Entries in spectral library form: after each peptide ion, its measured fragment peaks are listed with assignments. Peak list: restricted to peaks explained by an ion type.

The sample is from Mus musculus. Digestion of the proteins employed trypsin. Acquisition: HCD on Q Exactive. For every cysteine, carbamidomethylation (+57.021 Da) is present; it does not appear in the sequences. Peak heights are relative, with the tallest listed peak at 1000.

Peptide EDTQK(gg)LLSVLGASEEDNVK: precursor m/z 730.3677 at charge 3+
159.11:87 [int(SV-CO)]
171.11:32 [int(LG)]
187.11:64 [int(SV)]
199.18:99 [int(LL-CO)]
217.08:33 [a(2)]
227.18:82 [int(LL)]
328.11:69 [b(3)-H2O]
356.23:30 [int(K(gg)L)]
360.22:96 [y(3)]
456.17:31 [b(4)-H2O]
474.18:39 [b(4)]
475.25:79 [y(4)]
531.26:36 [y(10)(2+)]
604.29:139 [y(5)]
733.34:118 [y(6)]
820.37:301 [y(7)]
829.40:97 [b(6)]
891.40:219 [y(8)]
930.42:76 [y(9)-H2O]
931.41:33 [y(9)-NH3]
942.50:33 [b(7)]
948.42:1000 [y(9)]
1011.51:99 [b(8)-H2O]
1029.52:74 [b(8)]
1061.51:270 [y(10)]
1110.58:76 [b(9)-H2O]
1128.58:88 [b(9)]
1247.60:30 [y(12)]
Match confidence: very strong, 99%

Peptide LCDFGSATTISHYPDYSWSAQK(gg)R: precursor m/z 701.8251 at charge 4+
225.10:117 [int(SH)]
235.11:634 [int(DF-CO)]
246.13:389 [a(2)]
263.10:257 [int(DF)]
274.12:695 [b(2)]
276.06:452 [int(CD)]
301.13:106 [int(HY)]
320.12:133 [int(DFG)]
352.20:163 [y(5)(2+)]
389.15:540 [b(3)]
417.26:228 [y(2)]
423.13:102 [int(CDF)]
445.24:97 [y(6)(2+)]
545.32:643 [y(3)]
616.35:1000 [y(4)]
686.36:96 [y(5)-NH3]
757.86:109 [y(11)(2+)]
758.36:123 [y(11)(2+)+i]
833.37:122 [b(15)(2+)]
889.46:547 [y(6)]
926.45:119 [y(14)(2+)]
976.49:283 [y(7)]
976.96:168 [y(15)(2+)]
1027.50:221 [y(16)(2+)]
1063.01:176 [y(17)(2+)]
1106.53:177 [y(18)(2+)]
1126.03:94 [y(19)-H2O(2+)]
1135.03:396 [y(19)(2+)]
1139.56:115 [y(8)]
1351.64:785 [y(10)]
1514.70:171 [y(11)]
Match confidence: very strong, 99%

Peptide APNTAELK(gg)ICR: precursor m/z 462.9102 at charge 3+
141.10:557 [a(2)]
169.10:141 [b(2)]
175.12:320 [y(1)]
212.10:139 [int(PN)]
216.10:112 [int(NT)]
313.15:128 [int(PNT)]
335.15:415 [y(2)]
345.69:140 [y(4)(2+)]
384.19:156 [b(4)]
439.23:110 [y(10)(3+)]
448.23:1000 [y(3)]
513.23:129 [int(PNTAE)]
552.79:97 [y(8)(2+)]
553.29:108 [y(8)(2+)+i]
584.27:129 [b(6)]
690.37:292 [y(4)]
803.45:145 [y(5)]
932.49:136 [y(6)]
1003.53:108 [y(7)]
Match confidence: very strong, 99%

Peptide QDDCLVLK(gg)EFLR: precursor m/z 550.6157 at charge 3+
120.08:207 [imm F]
133.04:98 [imm C(cam)]
175.12:370 [y(1)]
227.07:79 [b(2)-NH3]
276.06:91 [int(DC)]
288.20:196 [y(2)]
341.11:80 [b(3)-H2O]
342.09:102 [b(3)-NH3]
359.12:238 [b(3)]
391.09:104 [int(DDC)]
403.73:323 [y(5)(2+)]
435.27:477 [y(3)]
460.27:373 [y(6)(2+)]
501.14:132 [b(4)-H2O]
502.12:374 [b(4)-NH3]
519.15:152 [b(4)]
564.31:1000 [y(4)]
614.22:255 [b(5)-H2O]
615.21:249 [b(5)-NH3]
632.23:97 [b(5)]
713.29:180 [b(6)-H2O]
714.28:160 [b(6)-NH3]
806.45:792 [y(5)]
826.37:79 [b(7)-H2O]
919.53:651 [y(6)]
1018.60:197 [y(7)]
Match confidence: very strong, 99%

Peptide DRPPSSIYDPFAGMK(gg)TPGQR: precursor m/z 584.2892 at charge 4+
175.12:171 [y(1)]
217.13:414 [int(PF-CO)]
229.13:103 [y(4)(2+)]
245.13:303 [int(PF)]
251.10:87 [int(YD-CO)]
255.11:181 [b(2)-NH3]
272.14:146 [b(2)]
279.10:202 [int(YD)]
316.17:165 [int(PFA)]
360.16:121 [int(DPF)]
360.20:104 [y(3)]
369.19:122 [b(3)]
457.25:1000 [y(4)]
530.27:115 [y(9)(2+)]
535.26:147 [b(5)-H2O]
553.27:150 [b(5)]
558.30:483 [y(5)]
603.81:99 [y(10)(2+)]
612.31:158 [a(6)]
622.29:552 [b(6)-H2O]
640.30:954 [b(6)]
652.33:839 [y(11)(2+)]
709.84:116 [y(12)(2+)]
725.39:349 [a(7)]
746.36:99 [int(PFAGMK(gg))]
753.39:634 [b(7)]
800.44:328 [y(6)]
916.45:90 [b(8)]
931.47:141 [y(7)]
988.50:641 [y(8)]
1031.47:240 [b(9)]
1059.53:578 [y(9)]
1206.61:154 [y(10)]
1303.65:85 [y(11)]
Match confidence: very strong, 99%